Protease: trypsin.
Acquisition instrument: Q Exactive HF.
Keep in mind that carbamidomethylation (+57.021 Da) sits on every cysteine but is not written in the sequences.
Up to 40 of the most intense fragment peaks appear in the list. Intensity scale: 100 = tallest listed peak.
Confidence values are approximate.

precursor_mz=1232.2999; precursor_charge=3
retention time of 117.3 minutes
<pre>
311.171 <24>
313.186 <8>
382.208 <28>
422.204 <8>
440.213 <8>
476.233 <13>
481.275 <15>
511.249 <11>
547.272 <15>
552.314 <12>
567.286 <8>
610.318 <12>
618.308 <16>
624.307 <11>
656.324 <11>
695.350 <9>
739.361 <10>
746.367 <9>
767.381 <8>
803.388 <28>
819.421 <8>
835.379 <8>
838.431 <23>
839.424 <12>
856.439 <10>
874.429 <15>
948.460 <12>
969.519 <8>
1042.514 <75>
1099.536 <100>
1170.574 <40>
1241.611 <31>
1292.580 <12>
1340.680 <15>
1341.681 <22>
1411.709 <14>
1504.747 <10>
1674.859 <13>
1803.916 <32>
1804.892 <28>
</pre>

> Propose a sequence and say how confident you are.
EVNELATVLKDEYGIEPAAAAVAVAAGPAAGGAAAAEEK [high, 99%]

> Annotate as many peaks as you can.
y13 1099.536; y12 1042.514; y14 1170.574; y15 1241.611; y9 803.388; internal PAAAA 382.208; internal PAAA 311.171; b8-H2O 838.431; b12 1341.681; y6 618.308; y10 874.429; y5 547.272; internal PAAAAV 481.275; y16 1340.680; y17 1411.709; b15 1674.859; y4 476.233; b6 656.324; b7-H2O 739.361; b13 1504.747; b8 856.439; y8 746.367; b9 969.519; internal AAAV 313.186

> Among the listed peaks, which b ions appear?
b6, b8, b9, b12, b13 and b15.